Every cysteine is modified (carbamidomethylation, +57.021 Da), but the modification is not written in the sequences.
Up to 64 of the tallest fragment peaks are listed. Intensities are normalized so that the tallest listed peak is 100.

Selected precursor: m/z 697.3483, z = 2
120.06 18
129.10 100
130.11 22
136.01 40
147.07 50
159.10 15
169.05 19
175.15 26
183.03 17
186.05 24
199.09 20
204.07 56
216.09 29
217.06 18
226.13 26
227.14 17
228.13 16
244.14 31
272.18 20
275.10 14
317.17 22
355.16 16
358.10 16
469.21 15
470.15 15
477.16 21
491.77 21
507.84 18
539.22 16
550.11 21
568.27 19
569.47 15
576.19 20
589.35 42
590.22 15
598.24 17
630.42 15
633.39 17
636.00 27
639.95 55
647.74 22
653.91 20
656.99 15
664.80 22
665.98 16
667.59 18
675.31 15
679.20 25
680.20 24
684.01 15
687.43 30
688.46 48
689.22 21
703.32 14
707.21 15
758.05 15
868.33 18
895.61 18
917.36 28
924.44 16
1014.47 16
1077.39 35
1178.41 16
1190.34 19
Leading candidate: DTYGNRPLCIGK
Certainty: 99%
Mods: only the fixed ones | Chemical formula: C59H96N18O19S | Cleavages seen: 8 of 11 | Observed mass: 1392.682 Da | Residues the ladder does not order: G4-R6, P7-L8
Peaks accounted for:
m/z 147.07: y1
m/z 204.07: y2
m/z 317.17: y3
m/z 477.16: y4
m/z 687.43: y6
m/z 1014.47: y9
m/z 507.84: y9^2
m/z 589.35: y10^2
m/z 639.95: y11^2
m/z 217.06: b2
m/z 707.21: b6
m/z 917.36: b8
m/z 1077.39: b9
m/z 129.10: y1-H2O
m/z 186.05: y2-H2O
m/z 199.09: b2-H2O
m/z 688.46: parent-H2O^2
m/z 136.01: Y immonium

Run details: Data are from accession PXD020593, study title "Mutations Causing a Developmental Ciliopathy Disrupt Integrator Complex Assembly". Species in the dataset: Drosophila melanogaster and Homo sapiens. Recorded for this sample: strain: S2. Enzyme used for proteolysis: trypsin. The mass spectrometer was Orbitrap Fusion. Low-resolution MS/MS; allow 0.5 m/z on fragment masses.